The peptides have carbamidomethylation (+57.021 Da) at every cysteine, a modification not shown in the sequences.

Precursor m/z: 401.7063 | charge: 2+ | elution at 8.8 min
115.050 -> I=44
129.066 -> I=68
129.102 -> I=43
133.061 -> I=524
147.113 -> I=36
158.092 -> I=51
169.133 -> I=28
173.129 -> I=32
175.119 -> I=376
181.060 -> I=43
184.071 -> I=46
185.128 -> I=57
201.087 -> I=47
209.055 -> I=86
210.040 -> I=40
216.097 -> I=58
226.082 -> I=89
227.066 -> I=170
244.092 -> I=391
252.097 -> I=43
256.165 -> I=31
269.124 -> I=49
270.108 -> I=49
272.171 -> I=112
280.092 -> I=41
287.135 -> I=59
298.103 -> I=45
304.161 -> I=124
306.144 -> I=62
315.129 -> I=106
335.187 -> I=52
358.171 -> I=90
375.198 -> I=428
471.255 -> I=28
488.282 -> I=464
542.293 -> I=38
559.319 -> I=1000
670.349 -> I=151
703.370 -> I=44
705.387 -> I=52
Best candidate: DQALAER (0.99)
Elemental formula: C32H55N11O13 | Calculated monoisotopic mass: 801.3981 Da | Explained intensity: 73% | Protein: Methylmalonyl-CoA mutase, mitochondrial (MMUT, P22033) | Position in protein: 526-532 | Organism: Homo sapiens | Precursor neutral mass: 801.398 Da | Residues the ladder does not order: D1-Q2
Explained peaks:
ion	m/z
y1	175.119
y2	304.161
y3	375.198
y4	488.282
y5	559.319
b2	244.092
b3	315.129
y1-NH3	158.092
y3-NH3	358.171
y4-NH3	471.255
y5-NH3	542.293
y6-NH3	670.349
y6-H2O(2+)	335.187
b2-H2O	226.082
b2-NH3	227.066
b3-NH3	298.103
a2	216.097
a3	287.135
int AL	185.128
int AE	201.087
int ALA	256.165

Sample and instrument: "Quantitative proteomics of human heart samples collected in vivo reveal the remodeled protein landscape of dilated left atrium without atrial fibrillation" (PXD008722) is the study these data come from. The biological material was derived from Homo sapiens. The sample: material: right atrium biopsy; clinical group: mitral valve regurgitation; fraction: 4. The digesting enzyme was trypsin. For these measurements the instrument was Q Exactive and fragmentation was done by HCD.